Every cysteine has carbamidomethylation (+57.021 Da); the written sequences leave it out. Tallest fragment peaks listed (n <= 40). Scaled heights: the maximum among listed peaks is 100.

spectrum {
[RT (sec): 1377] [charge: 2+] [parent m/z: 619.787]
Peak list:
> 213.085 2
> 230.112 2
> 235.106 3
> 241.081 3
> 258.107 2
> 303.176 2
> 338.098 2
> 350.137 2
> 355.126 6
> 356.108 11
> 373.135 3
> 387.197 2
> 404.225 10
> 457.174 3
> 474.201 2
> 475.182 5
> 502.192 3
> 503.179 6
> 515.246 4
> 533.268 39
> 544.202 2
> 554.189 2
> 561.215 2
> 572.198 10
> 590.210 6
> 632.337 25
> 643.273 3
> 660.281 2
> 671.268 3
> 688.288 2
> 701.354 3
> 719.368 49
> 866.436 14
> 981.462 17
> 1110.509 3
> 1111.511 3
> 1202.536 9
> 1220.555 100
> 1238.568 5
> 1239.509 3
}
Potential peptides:
- QEDFSVETQR [99%]
Theoretical neutral mass: 1237.5575 Da
Backbone bonds with an ion: 8 of 9
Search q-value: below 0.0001
Source protein: Lipoprotein (CCNA_02597, A0A0H3C9H7)
Residues: 66-75
Measured neutral mass: 1237.559 Da
Order not fixed by the main ion series: Q9-R10
Interpreted peaks: 719.368 is y6, 533.268 is y4, 632.337 is y5, 981.462 is y8, 866.436 is y7, 356.108 is b3-NH3, 404.225 is y3, 355.126 is b3-H2O, 503.179 is b4-NH3, 590.210 is b5-NH3, 1238.568 is precursor, 1111.511 is y9+i, 373.135 is b3, 502.192 is b4-H2O, 1110.509 is y9, 701.354 is y6-H2O, 241.081 is b2-NH3, 235.106 is int. FS, 230.112 is a2, 688.288 is b6-H2O, 303.176 is y2, 387.197 is y3-NH3, 258.107 is b2, 350.137 is int. DFS

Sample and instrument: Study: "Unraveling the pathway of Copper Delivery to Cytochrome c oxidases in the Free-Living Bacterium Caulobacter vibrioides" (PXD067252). Sample from Caulobacter vibrioides NA1000. Recorded for this sample: strain: NA1000; material: whole cells. Digestion of the proteins employed trypsin. Instrument = timsTOF Pro.